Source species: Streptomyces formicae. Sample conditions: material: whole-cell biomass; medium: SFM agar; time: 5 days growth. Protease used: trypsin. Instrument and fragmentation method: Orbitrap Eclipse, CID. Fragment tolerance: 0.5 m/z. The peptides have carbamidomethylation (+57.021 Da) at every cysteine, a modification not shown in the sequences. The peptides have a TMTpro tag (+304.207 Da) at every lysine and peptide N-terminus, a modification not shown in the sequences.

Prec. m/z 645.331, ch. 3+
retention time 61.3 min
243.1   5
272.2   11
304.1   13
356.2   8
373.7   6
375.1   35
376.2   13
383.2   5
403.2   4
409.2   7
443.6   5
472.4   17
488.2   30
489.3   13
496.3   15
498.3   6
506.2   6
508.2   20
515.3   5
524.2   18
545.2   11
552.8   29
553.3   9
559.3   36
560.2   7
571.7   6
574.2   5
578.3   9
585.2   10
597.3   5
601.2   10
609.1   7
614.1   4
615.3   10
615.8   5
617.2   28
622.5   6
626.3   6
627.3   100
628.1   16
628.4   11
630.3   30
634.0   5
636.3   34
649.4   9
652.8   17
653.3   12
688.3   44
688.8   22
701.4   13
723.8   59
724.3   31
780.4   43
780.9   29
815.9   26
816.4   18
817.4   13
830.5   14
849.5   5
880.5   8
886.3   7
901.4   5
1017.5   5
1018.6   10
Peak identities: 304.1 y2 +ER, 375.1 y3 +A, 488.2 y4 +L, 559.3 y5 +A, 630.3 y6 +A, 701.4 y7 +A, 830.5 y8 +E, 901.4 y9 +A, 578.3 b3 +TGD, 649.4 b4 +A, 552.8 b9²⁺, 617.2 b10²⁺ +E, 652.8 b11²⁺ +A, 688.3 b12²⁺ +A, 723.8 b13²⁺ +A, 780.4 b14²⁺ +L, 815.9 b15²⁺ +A, 880.5 b16²⁺ +E, 489.3 y4 isotope, 560.2 y5 isotope
Interpretation: TGDAPASEAEAAALAER
Match confidence: very high, 99%
Modified residues: only the fixed ones; Molecular formula: C74[13C]7H133N21[15N]2O31; Matched intensity: 45%; Source protein: Putative adenylate cyclase (KY5_5064, A0A291QEP8); Organism: Streptomyces formicae; Observed mass: 1932.971 Da; Order not shown by the fragments: T1-D3, P5-E8